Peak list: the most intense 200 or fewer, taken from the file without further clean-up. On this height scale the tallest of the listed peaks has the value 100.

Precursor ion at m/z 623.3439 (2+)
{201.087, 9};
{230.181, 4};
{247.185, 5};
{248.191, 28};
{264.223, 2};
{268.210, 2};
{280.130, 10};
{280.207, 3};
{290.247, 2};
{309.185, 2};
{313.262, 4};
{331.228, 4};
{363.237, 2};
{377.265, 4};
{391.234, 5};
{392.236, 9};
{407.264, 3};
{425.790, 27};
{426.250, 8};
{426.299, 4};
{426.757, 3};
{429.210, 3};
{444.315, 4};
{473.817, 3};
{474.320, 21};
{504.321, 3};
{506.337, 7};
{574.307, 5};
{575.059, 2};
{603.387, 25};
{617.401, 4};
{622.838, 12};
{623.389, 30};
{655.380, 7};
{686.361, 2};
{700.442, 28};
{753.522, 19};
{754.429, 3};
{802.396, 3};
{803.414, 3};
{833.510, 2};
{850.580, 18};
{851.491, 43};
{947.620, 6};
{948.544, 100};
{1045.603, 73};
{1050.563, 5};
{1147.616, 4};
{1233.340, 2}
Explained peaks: [(201.087, "b2"), (230.181, "y2-H2O"), (248.191, "y2"), (280.130, "b3-H2O"), (331.228, "y3-H3PO4"), (377.265, "y7-H3PO4^2"), (391.234, "internal PPPV"), (407.264, "internal PPVL"), (425.790, "y8-H3PO4^2"), (426.250, "y7^2"), (429.210, "y3"), (444.315, "y4-H3PO4"), (474.320, "y9-H3PO4^2"), (504.321, "internal PPPVL"), (617.401, "internal PPPVLL"), (655.380, "y5"), (753.522, "y7-H3PO4"), (754.429, "y6"), (850.580, "y8-H3PO4"), (851.491, "y7"), (947.620, "y9-H3PO4"), (948.544, "y8"), (1045.603, "y9")]
Peptide: EAPPPVLLT[Phospho]PK[Label:2H(4)]
Match probability: 99%
Modifications: phosphorylation on T9 and a SILAC label on K11; Elemental formula: C55H89[2H]4N12O18P; Monoisotopic mass: 1244.6719 Da; Error: +1.0 ppm; Bond coverage: 7 of 10; Source protein: Protein PRRC2A (PRRC2A, P48634); Protein's organism: Homo sapiens; Precursor neutral mass: 1244.673 Da

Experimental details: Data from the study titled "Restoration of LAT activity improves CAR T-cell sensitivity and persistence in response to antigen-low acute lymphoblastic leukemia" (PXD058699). Source organism: Homo sapiens. enzyme=trypsin. The mass spectrometer used for acquisition was Q Exactive HF-X. Multiply charged fragments may be listed at their singly charged m/z, since the data were charge-deconvoluted.